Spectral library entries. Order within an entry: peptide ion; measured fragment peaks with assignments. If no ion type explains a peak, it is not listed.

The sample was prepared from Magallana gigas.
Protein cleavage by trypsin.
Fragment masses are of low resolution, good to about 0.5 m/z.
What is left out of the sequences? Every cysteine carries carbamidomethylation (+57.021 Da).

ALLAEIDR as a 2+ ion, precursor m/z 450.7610
157.1|13 a(2) or y(1)-H2O
175.2|5 y(1)
185.1|33 b(2)
290.3|6 y(2)
298.3|27 b(3)
358.9|49 y(6)++
369.4|17 b(4)
403.3|19 y(3)
404.4|5 y(3) iso1
442.1|38 precursor-H2O++
480.4|2 b(5)-H2O
498.3|13 b(5)
532.2|41 y(4)
533.2|6 y(4) iso1
603.4|77 y(5)
604.4|9 y(5) iso1
716.4|100 y(6)
717.4|15 y(6) iso1
726.4|3 b(7)
Probability correct: 99%

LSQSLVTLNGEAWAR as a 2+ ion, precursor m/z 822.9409
432.3|16 y(3)
503.2|19 y(4)
511.3|16 b(5)-H2O
529.3|12 b(5)
610.4|52 b(6)-H2O
611.4|23 b(6)-H2O iso1
628.4|16 b(6)
689.3|36 y(6)
690.4|11 y(6) iso1
711.4|14 b(7)-H2O
729.5|16 b(7)
786.3|23 y(7)-NH3
803.4|71 y(7)
814.1|77 precursor-H2O++
916.4|29 y(8)
917.4|17 y(8) iso1
956.5|21 b(9)
1017.4|100 y(9)
1018.4|35 y(9) iso1
1116.5|60 y(10)
1117.6|21 y(10) iso1
1142.5|13 b(11)
1213.6|12 b(12)
1229.6|39 y(11)
1230.5|24 y(11) iso1
1399.6|13 b(13)
Probability correct: 99%

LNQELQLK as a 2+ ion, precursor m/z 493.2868
147.1|3 y(1)
211.1|7 b(2)-NH3
228.2|19 b(2)
260.3|12 y(2)
328.3|8 a(3)
339.3|3 b(3)-NH3
356.3|23 b(3)
357.4|5 b(3) iso1
379.9|11 y(6)++
388.4|14 y(3)
436.9|22 y(7)++
468.4|11 b(4)-NH3
484.6|100 precursor-H2O++
501.4|25 y(4)
502.4|7 y(4) iso1
580.4|6 b(5)-H2O
598.4|6 b(5)
612.4|4 y(5)-H2O
630.5|37 y(5)
631.5|9 y(5) iso1
709.4|7 b(6)-NH3
726.4|9 b(6)
741.4|17 y(6)-NH3
742.4|6 y(6)-NH3 iso1
758.5|77 y(6)
759.5|19 y(6) iso1
822.5|6 b(7)-NH3
839.5|9 b(7)
855.5|4 y(7)-NH3
872.5|10 y(7)
873.5|3 y(7) iso1
Probability correct: 99%